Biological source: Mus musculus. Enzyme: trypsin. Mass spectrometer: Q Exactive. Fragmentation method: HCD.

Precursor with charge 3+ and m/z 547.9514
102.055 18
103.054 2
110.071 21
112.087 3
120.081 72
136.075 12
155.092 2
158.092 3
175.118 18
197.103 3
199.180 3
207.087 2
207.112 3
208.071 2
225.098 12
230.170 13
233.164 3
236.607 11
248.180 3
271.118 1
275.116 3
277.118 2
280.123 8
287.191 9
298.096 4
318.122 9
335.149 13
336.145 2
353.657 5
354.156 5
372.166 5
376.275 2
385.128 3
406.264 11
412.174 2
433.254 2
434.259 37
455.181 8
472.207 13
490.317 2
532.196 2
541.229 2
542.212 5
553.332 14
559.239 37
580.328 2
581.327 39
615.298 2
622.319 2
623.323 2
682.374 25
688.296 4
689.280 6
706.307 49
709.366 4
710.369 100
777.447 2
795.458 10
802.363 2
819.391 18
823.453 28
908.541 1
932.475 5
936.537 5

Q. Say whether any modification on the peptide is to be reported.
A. Yes. The peptide carries the following: a TMT 6/10/11-plex tag on the N-terminus and carbamidomethylation on C10.

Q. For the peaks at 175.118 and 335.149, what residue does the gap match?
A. The residue mass of cysteine (C) with carbamidomethylation is 160.031, which matches the gap of 160.031.

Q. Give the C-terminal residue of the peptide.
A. R (arginine).

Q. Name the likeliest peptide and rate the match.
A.
  (+229.16)-GFFELLFSHC(+57.02)R - 0.99

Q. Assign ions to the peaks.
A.
b4: 710.369
imm(F): 120.081
y5: 706.307
b3: 581.327
b2: 434.259
y4: 559.239
b5: 823.453
a4: 682.374
imm(H): 110.071
imm(E): 102.055
y6: 819.391
y1: 175.118
a3: 553.332
y2: 335.149
y3: 472.207
intact tag: 230.170
internal SH: 225.098
y3++: 236.607
a2: 406.264
a5: 795.458
y2-NH3: 318.122
b1: 287.191
y4++: 280.123
y3-NH3: 455.181
y5-NH3: 689.280
internal FSH: 372.166
y4-NH3: 542.212
internal FSH-H2O: 354.156
y5++: 353.657
b6: 936.537
y7: 932.475
internal HC(+57.02): 298.096
y5-H2O: 688.296
internal SHC(+57.02): 385.128
imm(R-NH3): 112.087
internal SH-CO: 197.103
y1-NH3: 158.092
y6-NH3: 802.363
internal SH-H2O: 207.087
internal FSHC(+57.02): 532.196
internal FE: 277.118
y4-H2O: 541.229
y4-H2O++: 271.118
a6: 908.541

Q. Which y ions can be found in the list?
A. y1, y2, y3, y4, y5, y6 and y7.

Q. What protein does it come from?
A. UDP-glucuronosyltransferase 1A7 (Ugt1a7, Q6ZQM8), residues 116 to 126.